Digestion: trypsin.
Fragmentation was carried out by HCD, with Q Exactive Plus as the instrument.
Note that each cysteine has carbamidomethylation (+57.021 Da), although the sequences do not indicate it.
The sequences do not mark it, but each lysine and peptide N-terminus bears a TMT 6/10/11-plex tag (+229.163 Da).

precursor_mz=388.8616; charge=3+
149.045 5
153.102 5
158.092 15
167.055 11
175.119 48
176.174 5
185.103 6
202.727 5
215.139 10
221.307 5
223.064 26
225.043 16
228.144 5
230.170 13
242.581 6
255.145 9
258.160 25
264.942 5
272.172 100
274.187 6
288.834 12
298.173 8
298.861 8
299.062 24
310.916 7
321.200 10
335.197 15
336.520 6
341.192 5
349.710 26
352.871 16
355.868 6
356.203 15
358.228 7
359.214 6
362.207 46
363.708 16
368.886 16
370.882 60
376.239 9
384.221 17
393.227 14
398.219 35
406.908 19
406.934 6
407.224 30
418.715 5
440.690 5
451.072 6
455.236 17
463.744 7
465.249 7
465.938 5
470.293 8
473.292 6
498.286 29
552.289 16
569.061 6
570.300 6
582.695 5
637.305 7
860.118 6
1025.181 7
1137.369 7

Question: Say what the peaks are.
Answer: [(158.092, "y1-NH3"), (175.119, "y1"), (230.170, "cleaved tag"), (255.145, "y2-NH3"), (258.160, "b2²⁺"), (272.172, "y2"), (298.173, "b3-NH3²⁺"), (335.197, "b4²⁺"), (341.192, "y3-H3PO4"), (356.203, "precursor-H3PO4³⁺"), (359.214, "b1"), (363.708, "b5²⁺"), (455.236, "y5-H3PO4"), (498.286, "b2-NH3"), (552.289, "y6-H3PO4")]

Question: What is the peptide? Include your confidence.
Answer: ERPGGS[+79.9663]PR
Estimated probability: 99%